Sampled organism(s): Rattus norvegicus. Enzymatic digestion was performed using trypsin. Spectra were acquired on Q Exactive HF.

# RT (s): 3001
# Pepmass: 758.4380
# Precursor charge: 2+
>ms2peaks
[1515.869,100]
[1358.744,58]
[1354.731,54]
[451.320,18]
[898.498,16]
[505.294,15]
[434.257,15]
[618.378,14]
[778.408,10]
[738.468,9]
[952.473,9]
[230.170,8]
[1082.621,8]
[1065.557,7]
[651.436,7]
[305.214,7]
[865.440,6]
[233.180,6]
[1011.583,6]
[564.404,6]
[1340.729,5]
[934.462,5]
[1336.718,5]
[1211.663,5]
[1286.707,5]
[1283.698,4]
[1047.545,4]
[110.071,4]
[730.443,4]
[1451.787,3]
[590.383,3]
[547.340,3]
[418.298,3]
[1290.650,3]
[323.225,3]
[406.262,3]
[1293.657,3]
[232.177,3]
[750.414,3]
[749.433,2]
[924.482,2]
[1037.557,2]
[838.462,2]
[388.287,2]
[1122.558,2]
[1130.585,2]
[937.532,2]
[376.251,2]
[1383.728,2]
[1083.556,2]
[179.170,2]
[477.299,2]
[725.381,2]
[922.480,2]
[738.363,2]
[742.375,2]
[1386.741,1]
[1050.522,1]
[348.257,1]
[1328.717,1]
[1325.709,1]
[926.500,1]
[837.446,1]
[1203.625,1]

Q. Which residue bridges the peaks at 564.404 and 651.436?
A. Here the gap is 87.032, a match for serine (S) with its residue mass of 87.032.

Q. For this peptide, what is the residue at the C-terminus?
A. Lysine, symbol K.

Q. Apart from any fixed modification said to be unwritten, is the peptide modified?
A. Yes. Present: a TMTpro tag on the N-terminus, carbamidomethylation on C4 and a TMTpro tag on K8.

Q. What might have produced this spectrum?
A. (+304.21)-EAIC(+57.02)SSLK(+304.21) (very strong)

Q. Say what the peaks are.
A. 1515.869 prec | 451.320 y1 | 898.498 y5 | 505.294 b2 | 434.257 b1 | 618.378 b3 | 778.408 b4 | 738.468 y4 | 952.473 b6 | 1082.621 y7 | 1065.557 b7 | 651.436 y3 | 305.214 cleaved tag | 865.440 b5 | 1011.583 y6 | 564.404 y2 | 934.462 b6-H2O | 1047.545 b7-H2O | 590.383 a3 | 406.262 a1 | 750.414 a4 | 749.433 prec-H2O²⁺ | 924.482 a6 | 1037.557 a7 | 477.299 a2 | 837.446 a5

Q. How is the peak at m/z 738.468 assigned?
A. The ion y4 accounts for m/z 738.468: the last 4 residues (SSLK), charge 1+.

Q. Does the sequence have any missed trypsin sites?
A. None were missed.

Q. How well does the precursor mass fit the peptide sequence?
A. Calculated m/z 758.4385 implies an error of -0.6 ppm.